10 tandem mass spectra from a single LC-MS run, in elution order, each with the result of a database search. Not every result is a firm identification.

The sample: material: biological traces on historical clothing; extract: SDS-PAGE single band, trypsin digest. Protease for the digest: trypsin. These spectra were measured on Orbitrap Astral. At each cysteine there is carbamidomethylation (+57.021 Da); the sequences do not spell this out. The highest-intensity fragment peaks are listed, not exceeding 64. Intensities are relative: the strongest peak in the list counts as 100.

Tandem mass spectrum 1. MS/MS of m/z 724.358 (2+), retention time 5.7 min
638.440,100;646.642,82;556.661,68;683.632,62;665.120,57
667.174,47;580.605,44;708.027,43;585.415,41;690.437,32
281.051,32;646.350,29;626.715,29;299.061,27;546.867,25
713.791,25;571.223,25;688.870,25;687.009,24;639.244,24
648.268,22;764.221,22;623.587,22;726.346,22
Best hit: unassigned

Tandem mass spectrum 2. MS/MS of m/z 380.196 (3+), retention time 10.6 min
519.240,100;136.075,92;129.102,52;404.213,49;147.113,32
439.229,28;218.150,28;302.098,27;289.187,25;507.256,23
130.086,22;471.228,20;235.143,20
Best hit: YKQSLDDAAK
Chance of being right: 0.98
Calculated mass: 1137.5666 Da
Share of listed intensity explained: 87%
Fragment assignments: 129.102 = y1-H2O; 130.086 = y1-NH3; 136.075 = immonium Y; 147.113 = y1; 218.150 = y2; 289.187 = y3; 302.098 = int(DDA); 404.213 = y4; 507.256 = b4; 519.240 = y5

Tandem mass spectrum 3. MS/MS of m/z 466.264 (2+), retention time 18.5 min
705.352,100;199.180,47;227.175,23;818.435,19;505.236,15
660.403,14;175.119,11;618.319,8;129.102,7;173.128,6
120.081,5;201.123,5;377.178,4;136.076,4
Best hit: IISIQDSR
Chance of being right: 0.98
Calculated mass: 930.5134 Da
Share of listed intensity explained: 89%
Fragment assignments: 173.128 = int(IS-CO); 175.119 = y1; 199.180 = a2; 201.123 = int(IS); 227.175 = b2; 377.178 = y3; 505.236 = y4; 618.319 = y5; 705.352 = y6; 818.435 = y7

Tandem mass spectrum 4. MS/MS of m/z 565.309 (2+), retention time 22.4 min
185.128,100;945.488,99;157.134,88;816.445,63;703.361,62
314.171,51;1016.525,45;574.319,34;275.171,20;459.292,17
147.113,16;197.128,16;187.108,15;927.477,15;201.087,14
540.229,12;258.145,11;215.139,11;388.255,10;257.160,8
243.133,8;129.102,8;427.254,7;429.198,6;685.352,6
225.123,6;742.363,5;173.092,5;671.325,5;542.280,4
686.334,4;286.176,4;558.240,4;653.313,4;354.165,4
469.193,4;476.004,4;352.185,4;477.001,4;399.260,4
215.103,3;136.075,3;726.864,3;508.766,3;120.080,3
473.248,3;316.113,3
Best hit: LAELEK[Acetyl]QEK
Chance of being right: 0.90
Also possible: LAELEK[Acetyl]EQK (confidence 0.05)
Calculated mass: 1128.6027 Da
Share of listed intensity explained: 81%
Fragment assignments for the first candidate: 129.102 = y1-H2O; 147.113 = y1; 157.134 = a2; 173.092 = int(AE-CO); 185.128 = b2; 201.087 = int(AE); 215.139 = int(EL-CO); 225.123 = int(EL-H2O); 243.133 = int(EL); 258.145 = y2-H2O; 286.176 = a3; 314.171 = b3; 352.185 = y5(2+); 399.260 = a4; 427.254 = b4; 473.248 = y7(2+); 508.766 = y8(2+); 542.280 = int(ELEK[Acetyl]); 574.319 = y4; 685.352 = y5-H2O; 686.334 = y5-NH3; 703.361 = y5; 816.445 = y6; 927.477 = y7-H2O; 945.488 = y7; 1016.525 = y8

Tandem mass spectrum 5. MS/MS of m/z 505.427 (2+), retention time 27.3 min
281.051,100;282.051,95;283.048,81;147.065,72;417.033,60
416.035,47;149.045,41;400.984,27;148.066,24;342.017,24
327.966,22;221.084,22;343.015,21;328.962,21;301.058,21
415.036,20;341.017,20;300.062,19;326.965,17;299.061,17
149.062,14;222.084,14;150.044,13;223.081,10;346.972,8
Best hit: unidentified

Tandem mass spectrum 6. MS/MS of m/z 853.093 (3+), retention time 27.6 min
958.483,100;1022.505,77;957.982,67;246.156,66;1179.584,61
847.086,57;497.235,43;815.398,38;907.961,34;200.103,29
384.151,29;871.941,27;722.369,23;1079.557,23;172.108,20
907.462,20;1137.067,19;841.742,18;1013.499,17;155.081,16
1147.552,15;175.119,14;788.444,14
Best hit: QASNLETAIADAEQRGDNALKDAR
Chance of being right: 0.90
Calculated mass: 2556.2528 Da
Share of listed intensity explained: 85%
Fragment assignments: 172.108 = a2; 175.119 = y1; 200.103 = b2; 246.156 = y2; 384.151 = b4-NH3; 497.235 = b5-NH3; 722.369 = y13(2+); 847.086 = p-H2O(3+); 871.941 = y16(2+); 907.462 = y17(2+); 907.961 = y17(2+) 13C; 957.982 = y18(2+); 958.483 = y18(2+) 13C; 1013.499 = y19-H2O(2+); 1022.505 = y19(2+); 1147.552 = b22-H2O(2+); 1179.584 = y22(2+)

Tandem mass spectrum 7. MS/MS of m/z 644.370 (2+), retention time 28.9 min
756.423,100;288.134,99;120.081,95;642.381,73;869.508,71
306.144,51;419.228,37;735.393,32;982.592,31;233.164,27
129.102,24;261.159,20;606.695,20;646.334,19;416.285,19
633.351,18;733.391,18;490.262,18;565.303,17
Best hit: not identified

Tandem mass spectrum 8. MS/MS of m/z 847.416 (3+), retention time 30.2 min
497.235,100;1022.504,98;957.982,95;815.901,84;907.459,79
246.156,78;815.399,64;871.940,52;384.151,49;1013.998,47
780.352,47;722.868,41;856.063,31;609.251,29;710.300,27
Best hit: [Gln->pyro-Glu]-QASNLETAIADAEQRGDNALKDAR
Chance of being right: 0.90
Calculated mass: 2539.2263 Da
Share of listed intensity explained: 92%
Fragment assignments: 246.156 = y2; 384.151 = b4; 497.235 = b5; 609.251 = b6-NH3; 710.300 = b7-NH3; 780.352 = b8-H2O; 815.399 = y15(2+); 815.901 = y15(2+) 13C; 871.940 = y16(2+); 907.459 = y17(2+); 957.982 = y18(2+); 1013.998 = y19-NH3(2+); 1022.504 = y19(2+)

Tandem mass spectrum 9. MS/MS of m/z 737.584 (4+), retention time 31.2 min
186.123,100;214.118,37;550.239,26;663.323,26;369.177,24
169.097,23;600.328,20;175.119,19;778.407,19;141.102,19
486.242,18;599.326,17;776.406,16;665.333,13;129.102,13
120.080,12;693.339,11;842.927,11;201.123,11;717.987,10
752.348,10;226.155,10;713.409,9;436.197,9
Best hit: no peptide assigned

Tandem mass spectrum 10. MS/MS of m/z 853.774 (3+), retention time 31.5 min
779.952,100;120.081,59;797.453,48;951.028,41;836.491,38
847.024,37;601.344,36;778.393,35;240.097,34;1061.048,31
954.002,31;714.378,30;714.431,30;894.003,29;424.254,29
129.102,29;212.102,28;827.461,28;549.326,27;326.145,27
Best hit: none found